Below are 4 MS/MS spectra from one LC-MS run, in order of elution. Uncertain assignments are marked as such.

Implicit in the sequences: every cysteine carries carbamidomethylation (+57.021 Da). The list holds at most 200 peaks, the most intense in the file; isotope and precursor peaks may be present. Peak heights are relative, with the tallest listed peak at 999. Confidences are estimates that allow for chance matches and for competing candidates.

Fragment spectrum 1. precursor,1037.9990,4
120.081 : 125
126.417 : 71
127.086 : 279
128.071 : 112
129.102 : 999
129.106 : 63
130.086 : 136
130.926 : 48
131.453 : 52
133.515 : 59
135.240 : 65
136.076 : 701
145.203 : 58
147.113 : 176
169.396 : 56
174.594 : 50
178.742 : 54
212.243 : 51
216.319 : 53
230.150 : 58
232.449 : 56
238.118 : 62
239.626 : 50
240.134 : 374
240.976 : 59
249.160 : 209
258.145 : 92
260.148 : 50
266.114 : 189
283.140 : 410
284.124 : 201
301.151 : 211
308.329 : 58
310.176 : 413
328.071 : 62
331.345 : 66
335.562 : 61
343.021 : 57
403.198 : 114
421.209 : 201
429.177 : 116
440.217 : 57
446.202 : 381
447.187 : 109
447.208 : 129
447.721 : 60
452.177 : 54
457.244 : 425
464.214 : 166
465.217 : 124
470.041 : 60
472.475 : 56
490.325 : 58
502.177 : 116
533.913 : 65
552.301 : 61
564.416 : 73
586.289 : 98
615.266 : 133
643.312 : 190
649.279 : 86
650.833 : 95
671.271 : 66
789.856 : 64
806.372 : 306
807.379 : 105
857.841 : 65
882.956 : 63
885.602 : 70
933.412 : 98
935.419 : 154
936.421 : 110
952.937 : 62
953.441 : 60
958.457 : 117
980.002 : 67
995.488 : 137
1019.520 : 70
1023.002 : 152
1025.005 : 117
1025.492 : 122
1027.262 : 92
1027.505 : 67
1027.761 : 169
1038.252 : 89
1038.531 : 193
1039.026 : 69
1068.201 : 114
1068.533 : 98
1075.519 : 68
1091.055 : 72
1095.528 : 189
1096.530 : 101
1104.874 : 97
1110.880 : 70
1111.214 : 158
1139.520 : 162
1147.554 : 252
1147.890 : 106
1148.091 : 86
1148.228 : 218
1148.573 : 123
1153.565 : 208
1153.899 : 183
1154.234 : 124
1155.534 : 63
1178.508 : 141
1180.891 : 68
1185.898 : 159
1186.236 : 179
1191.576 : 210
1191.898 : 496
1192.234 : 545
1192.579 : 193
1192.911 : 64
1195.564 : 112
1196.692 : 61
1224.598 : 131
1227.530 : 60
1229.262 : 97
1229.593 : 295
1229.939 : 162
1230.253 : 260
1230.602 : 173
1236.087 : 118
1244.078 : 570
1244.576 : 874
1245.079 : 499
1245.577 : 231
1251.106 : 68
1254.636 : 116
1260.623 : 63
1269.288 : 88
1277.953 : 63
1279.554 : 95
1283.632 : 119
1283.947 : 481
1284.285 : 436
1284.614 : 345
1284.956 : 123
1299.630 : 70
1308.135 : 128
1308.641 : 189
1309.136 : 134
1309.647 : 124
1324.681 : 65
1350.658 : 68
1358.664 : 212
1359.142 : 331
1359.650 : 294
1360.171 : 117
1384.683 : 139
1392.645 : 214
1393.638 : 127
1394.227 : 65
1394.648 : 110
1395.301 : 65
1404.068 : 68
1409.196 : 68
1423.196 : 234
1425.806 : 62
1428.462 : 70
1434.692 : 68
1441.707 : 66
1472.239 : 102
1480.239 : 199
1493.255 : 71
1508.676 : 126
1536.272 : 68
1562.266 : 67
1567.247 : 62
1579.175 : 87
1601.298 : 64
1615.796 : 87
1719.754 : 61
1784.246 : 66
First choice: [+43.0058]-EKYIDQEELNKTKPIWTRNPDDITNEEYGEFYK - 0.98
From protein: Heat shock protein HSP 90-alpha (HSP90AA1, P07900) | Location: 282-314 | Taxon: Homo sapiens | Observed mass: 4147.967 Da | Order not shown by the fragments: E1-K2, I4-E8, N10-K11, I15-N19, P20-D22, N25-E26
Assignments: 147.113 (y1+), 310.176 (y2+), 457.244 (y3+), 586.289 (y4+), 643.312 (y5+), 806.372 (y6+), 935.419 (y7+), 1178.508 (y9+), 1279.554 (y10+), 1392.645 (y11+), 1719.754 (y14+), 1195.564 (y19++), 1244.078 (y20++), 1308.135 (y21++), 1358.664 (y22++), 1536.272 (y25++), 1229.262 (y30+++), 1283.632 (y31+++), 301.151 (b2+), 464.214 (b3+), 1191.576 (b9+), 129.102 (y1-H2O+), 130.086 (y1-NH3+), 440.217 (y3-NH3+), 1299.630 (y21-NH3++), 283.140 (b2-H2O+), 284.124 (b2-NH3+), 446.202 (b3-H2O+), 447.187 (b3-NH3+), 502.177 (internal DQEE), 120.081 (imm(F)), 136.076 (imm(Y)), 447.208 (b3-H2O+ isotope), 807.379 (y6+ isotope), 936.421 (y7+ isotope), 1192.579 (b9+ isotope), 1229.593 (y30+++ isotope), 1244.576 (y20++ isotope), 1245.079 (y20++ 2nd isotope), 1245.577 (y20++ 3rd isotope), 1308.641 (y21++ isotope), 1309.136 (y21++ 2nd isotope), 1309.647 (y21++ 3rd isotope), 1393.638 (y11+ isotope), 1394.648 (y11+ 2nd isotope)

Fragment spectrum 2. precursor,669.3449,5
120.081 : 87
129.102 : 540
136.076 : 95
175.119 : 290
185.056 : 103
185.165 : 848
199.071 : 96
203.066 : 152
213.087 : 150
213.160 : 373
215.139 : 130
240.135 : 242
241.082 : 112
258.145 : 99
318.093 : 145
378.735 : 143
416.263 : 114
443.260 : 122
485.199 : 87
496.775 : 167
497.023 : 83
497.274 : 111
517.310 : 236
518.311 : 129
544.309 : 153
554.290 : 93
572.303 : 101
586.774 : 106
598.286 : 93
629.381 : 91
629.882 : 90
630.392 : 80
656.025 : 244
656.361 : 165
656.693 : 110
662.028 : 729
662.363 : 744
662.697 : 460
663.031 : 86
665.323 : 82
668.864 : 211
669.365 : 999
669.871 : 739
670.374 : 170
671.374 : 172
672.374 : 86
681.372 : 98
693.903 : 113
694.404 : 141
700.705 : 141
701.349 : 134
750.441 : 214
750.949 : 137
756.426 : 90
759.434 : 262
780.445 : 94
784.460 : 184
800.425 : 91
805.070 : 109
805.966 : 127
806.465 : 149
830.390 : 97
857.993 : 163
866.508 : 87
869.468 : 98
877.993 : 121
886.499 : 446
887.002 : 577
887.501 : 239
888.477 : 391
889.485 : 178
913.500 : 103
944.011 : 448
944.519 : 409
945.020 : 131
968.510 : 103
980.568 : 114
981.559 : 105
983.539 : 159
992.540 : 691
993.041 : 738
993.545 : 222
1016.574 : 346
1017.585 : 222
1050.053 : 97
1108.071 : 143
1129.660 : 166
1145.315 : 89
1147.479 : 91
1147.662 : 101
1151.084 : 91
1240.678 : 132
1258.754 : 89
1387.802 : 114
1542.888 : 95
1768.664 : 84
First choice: LVEKSNLEESDDPDGSQIEKIKEEITQLR - 0.99
From protein: Serine/threonine-protein kinase 31 (STK31, Q9BXU1) | Location: 647-675 | Taxon: Homo sapiens | Observed mass: 3341.688 Da | Order not shown by the fragments: L1-V2, E3-N6, S10-D11, S16-Q17, Q27-L28
Assignments: 175.119 (y1+), 416.263 (y3+), 517.310 (y4+), 630.392 (y5+), 759.434 (y6+), 888.477 (y7+), 1016.574 (y8+), 1129.660 (y9+), 629.381 (y10++), 693.903 (y11++), 750.441 (y12++), 857.993 (y14++), 886.499 (y15++), 944.011 (y16++), 992.540 (y17++), 662.028 (y17+++), 1050.053 (y18++), 1151.084 (y20++), 213.160 (b2+), 671.374 (b6+), 784.460 (b7+), 913.500 (b8+), 805.966 (y13-NH3++), 877.993 (y15-NH3++), 983.539 (y17-H2O++), 185.165 (a2+), 185.056 (internal SD-H2O), 203.066 (internal SD), 213.087 (internal DP), 215.139 (internal IT), 240.135 (internal EK-H2O), 258.145 (internal EK), 318.093 (internal SDD), 443.260 (internal KSNL), 485.199 (internal PDGSQ), 598.286 (internal PDGSQI), 518.311 (y4+ isotope), 629.882 (y10++ isotope), 662.363 (y17+++ isotope), 662.697 (y17+++ 2nd isotope), 663.031 (y17+++ 3rd isotope), 672.374 (b6+ isotope), 694.404 (y11++ isotope), 750.949 (y12++ isotope), 806.465 (y13-NH3++ isotope), 887.002 (y15++ isotope), 887.501 (y15++ 2nd isotope), 889.485 (y7+ isotope), 944.519 (y16++ isotope), 945.020 (y16++ 2nd isotope), 993.041 (y17++ isotope), 993.545 (y17++ 2nd isotope), 1017.585 (y8+ isotope)

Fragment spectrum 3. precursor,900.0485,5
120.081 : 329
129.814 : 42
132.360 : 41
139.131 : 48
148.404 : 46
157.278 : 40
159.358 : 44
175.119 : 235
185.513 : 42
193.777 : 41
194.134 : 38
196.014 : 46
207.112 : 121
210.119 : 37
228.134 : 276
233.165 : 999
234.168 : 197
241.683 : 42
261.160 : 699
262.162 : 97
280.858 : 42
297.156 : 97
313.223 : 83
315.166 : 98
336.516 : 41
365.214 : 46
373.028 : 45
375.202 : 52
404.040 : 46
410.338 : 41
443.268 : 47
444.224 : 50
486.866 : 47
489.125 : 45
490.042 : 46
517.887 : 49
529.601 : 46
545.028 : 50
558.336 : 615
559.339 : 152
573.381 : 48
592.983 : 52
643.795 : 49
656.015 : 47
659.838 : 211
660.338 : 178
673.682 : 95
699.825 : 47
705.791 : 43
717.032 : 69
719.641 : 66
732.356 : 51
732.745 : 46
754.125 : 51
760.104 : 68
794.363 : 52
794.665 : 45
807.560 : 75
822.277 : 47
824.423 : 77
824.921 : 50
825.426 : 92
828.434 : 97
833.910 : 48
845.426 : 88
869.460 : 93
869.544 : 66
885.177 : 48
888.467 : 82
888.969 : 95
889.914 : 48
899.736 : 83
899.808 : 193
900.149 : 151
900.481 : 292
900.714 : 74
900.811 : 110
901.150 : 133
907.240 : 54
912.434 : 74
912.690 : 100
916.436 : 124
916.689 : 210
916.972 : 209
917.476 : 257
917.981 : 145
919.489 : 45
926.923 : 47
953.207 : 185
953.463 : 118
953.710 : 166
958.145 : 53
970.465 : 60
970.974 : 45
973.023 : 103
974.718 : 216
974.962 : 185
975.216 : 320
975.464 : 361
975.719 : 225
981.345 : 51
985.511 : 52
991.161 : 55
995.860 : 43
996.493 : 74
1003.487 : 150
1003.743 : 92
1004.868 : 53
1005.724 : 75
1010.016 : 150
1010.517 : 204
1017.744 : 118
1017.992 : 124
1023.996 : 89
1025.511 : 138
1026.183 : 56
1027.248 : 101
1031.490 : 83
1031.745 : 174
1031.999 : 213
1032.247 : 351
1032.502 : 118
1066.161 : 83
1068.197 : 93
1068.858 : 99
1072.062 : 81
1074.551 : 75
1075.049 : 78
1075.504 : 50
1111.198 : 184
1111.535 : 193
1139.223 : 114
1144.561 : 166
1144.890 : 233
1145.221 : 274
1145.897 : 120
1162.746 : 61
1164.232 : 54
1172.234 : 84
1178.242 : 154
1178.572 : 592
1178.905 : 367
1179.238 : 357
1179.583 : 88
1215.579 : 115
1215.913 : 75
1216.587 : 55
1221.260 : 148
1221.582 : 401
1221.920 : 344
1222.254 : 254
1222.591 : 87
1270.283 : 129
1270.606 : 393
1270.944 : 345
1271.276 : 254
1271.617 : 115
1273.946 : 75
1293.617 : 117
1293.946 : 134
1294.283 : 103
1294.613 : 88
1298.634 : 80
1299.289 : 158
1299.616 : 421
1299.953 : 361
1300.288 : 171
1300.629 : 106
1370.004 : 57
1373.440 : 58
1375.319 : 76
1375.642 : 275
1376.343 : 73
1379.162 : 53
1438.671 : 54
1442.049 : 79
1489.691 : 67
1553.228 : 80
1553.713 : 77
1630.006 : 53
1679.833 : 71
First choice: LFIGGLSFETTEESLRNYYEQWGKLTDCVVMRDPASKR - 0.90
From protein: Heterogeneous nuclear ribonucleoproteins A2/B1 (HNRNPA2B1, P22626) | Location: 23-60 | Taxon: Homo sapiens | Observed mass: 4495.206 Da | Order not shown by the fragments: L1-F2, I3-L6, T11-L15, R16-Q21, L25-D27, C28-D33, P34-K37
Assignments: 175.119 (y1+), 558.336 (y5+), 659.838 (y11++), 824.423 (y14++), 888.467 (y15++), 916.972 (y16++), 1010.016 (y17++), 673.682 (y17+++), 958.145 (y23+++), 1144.561 (y28+++), 1178.242 (y29+++), 1221.260 (y30+++), 1270.283 (y31+++), 1299.289 (y32+++), 261.160 (b2+), 443.268 (y4-H2O+), 233.165 (a2+), 228.134 (internal IGG), 315.166 (internal GGLS), 375.202 (internal FIGG), 120.081 (imm(F)), 234.168 (a2+ isotope), 262.162 (b2+ isotope), 559.339 (y5+ isotope), 660.338 (y11++ isotope), 824.921 (y14++ isotope), 825.426 (y14++ 2nd isotope), 888.969 (y15++ isotope), 917.476 (y16++ isotope), 917.981 (y16++ 2nd isotope), 1010.517 (y17++ isotope), 1144.890 (y28+++ isotope), 1145.221 (y28+++ 2nd isotope), 1178.572 (y29+++ isotope), 1178.905 (y29+++ 2nd isotope), 1179.238 (y29+++ 3rd isotope), 1270.606 (y31+++ isotope), 1270.944 (y31+++ 2nd isotope), 1271.276 (y31+++ 3rd isotope), 1299.616 (y32+++ isotope), 1299.953 (y32+++ 2nd isotope), 1300.288 (y32+++ 3rd isotope)

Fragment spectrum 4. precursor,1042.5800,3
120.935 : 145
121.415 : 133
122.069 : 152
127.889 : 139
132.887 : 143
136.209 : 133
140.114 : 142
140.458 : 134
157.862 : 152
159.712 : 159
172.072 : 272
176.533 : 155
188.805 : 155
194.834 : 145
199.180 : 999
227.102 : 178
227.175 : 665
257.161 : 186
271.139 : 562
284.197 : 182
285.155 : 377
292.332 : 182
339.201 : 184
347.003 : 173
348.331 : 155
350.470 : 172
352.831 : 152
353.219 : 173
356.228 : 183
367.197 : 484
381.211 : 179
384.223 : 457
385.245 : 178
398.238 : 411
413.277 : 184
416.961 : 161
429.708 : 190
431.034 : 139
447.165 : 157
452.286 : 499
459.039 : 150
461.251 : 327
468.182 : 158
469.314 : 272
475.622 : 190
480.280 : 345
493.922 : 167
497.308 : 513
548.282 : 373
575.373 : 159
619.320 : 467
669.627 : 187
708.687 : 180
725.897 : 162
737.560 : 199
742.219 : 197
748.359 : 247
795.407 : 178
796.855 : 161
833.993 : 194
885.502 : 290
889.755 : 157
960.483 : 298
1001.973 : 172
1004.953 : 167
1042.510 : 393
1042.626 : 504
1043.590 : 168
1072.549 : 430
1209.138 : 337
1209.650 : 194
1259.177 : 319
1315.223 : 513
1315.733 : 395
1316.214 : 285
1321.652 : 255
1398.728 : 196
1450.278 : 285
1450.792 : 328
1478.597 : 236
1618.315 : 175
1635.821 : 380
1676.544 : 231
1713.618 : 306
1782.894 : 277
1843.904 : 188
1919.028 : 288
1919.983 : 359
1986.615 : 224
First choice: LLGNVLVTVLAIHFGKEFTPEVQ[+0.9840]ASWQK - 0.80 or LLGNVLVTVLAIHFGKEFTPEVQASWQK with an M+1 precursor - 0.10
Deamidation and a 13C precursor both add about 1 Da.
Observed mass: 3124.718 Da
Assignments, assuming the first: 461.251 (y3+), 548.282 (y4+), 619.320 (y5+), 748.359 (y6+), 1321.652 (y11+), 1635.821 (y14+), 1782.894 (y15+), 960.483 (y16++), 1209.138 (y21++), 1315.223 (y23++), 1450.278 (y26++), 227.175 (b2+), 284.197 (b3+), 398.238 (b4+), 497.308 (b5+), 257.161 (y2-H2O+), 381.211 (b4-NH3+), 480.280 (b5-NH3+), 199.180 (a2+), 469.314 (a5+), 271.139 (internal GNV), 285.155 (internal LGN), 384.223 (internal LGNV), 385.245 (internal TVLA), 413.277 (internal VLVT), 1209.650 (y21++ isotope), 1315.733 (y23++ isotope), 1450.792 (y26++ isotope)

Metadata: The sample derives from Homo sapiens. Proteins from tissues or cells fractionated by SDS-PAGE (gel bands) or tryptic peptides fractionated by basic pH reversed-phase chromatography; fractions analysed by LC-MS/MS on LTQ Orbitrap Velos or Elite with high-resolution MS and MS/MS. Sample details: clinical group: histologically normal; time: fetal; material: ovary; extract: basic reversed-phase peptide fractionation; method: basic reversed-phase fractionation, LTQ Orbitrap Elite; fraction: 07. Digested with trypsin. MS2 fragmentation method: HCD.